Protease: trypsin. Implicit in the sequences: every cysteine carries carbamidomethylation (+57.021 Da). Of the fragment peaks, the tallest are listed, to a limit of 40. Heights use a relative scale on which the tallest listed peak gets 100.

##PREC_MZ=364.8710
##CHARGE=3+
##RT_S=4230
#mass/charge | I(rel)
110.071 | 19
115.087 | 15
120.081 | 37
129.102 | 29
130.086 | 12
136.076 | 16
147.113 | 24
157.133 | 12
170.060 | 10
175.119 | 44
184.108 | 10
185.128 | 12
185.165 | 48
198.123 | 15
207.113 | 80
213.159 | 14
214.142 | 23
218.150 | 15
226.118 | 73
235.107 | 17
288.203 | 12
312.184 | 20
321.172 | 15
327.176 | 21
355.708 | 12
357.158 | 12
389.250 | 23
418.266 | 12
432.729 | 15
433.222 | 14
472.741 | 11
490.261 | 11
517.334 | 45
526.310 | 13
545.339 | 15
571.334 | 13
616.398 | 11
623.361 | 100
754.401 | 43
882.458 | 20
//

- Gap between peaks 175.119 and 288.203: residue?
  That is a gap of 113.084, so it matches leucine or isoleucine (L/I) (residue mass 113.084).

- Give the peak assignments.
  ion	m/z
y1	175.12
y2	288.20
y3	389.25
y4	526.31
y5	623.36
y5^2+	312.18
y6	754.40
y7	882.46
y8^2+	490.26
y8^3+	327.18
y7-H2O^2+	432.73
y7-NH3^2+	433.22
int PQM	357.16
imm H	110.07

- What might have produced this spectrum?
    IPQMPHTLR (prob. 99%)